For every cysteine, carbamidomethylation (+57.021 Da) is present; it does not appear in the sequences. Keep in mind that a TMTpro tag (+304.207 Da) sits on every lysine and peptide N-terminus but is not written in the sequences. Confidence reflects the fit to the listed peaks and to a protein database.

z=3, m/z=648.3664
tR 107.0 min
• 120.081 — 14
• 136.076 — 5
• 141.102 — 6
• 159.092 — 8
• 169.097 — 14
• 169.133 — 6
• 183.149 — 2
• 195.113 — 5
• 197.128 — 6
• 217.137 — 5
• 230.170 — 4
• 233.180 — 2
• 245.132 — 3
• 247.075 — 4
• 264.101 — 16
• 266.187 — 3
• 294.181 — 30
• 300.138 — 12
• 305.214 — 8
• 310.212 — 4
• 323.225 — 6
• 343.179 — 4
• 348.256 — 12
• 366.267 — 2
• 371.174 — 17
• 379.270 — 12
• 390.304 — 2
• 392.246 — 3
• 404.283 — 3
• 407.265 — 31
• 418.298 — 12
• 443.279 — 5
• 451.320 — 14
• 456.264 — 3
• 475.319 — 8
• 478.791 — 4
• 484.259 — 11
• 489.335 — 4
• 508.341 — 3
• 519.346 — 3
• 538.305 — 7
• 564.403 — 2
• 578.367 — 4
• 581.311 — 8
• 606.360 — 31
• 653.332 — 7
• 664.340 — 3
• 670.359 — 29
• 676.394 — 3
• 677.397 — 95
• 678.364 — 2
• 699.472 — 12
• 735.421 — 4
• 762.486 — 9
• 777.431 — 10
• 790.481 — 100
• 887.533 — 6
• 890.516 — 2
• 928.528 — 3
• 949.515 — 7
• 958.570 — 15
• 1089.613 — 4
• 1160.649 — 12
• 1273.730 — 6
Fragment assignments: internal-PA-28 (141.102) | internal-PA (169.097) | internal-PV-28 (169.133) | internal-PP (195.113) | internal-PV (197.128) | internal-IM-28 (217.137) | internal-IM (245.132) | y2-17 (247.075) | y2 (264.101) | internal-PPV (294.181) | internal-PAM (300.138) | intact tag (305.214) | internal-PVI (310.212) | internal-PAMA (371.174) | a1 (390.304) | internal-IPPV (407.265) | b1 (418.298) | b2 (475.319) | internal-PAMAI (484.259) | internal-PPVIM (538.305) | a3 (578.367) | internal-PAMAIP (581.311) | b3 (606.360) | y6-17 (653.332) | y6 (670.359) | b4 (677.397) | a5 (762.486) | b5 (790.481) | b6 (887.533) | b7 (958.570) | b8 (1089.613) | b9 (1160.649) | b10 (1273.730)
Matches:
1. IGMAIPAMAIPPVIMN | confident
PTMs: only the fixed ones
Mass error: -0.3 ppm
Protein match: Sideroflexin-3 (Sfxn3, Q9JHY2)
Position in protein: 233-248
Cleavage: one end was not made by the enzyme
Order not shown by the fragments: P11-I14, M15-N16

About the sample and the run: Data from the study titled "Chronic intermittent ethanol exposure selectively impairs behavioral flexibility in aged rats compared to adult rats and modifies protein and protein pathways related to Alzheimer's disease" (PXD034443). The specimen is from Rattus norvegicus. The protease here was trypsin. MS instrument: Q Exactive HF.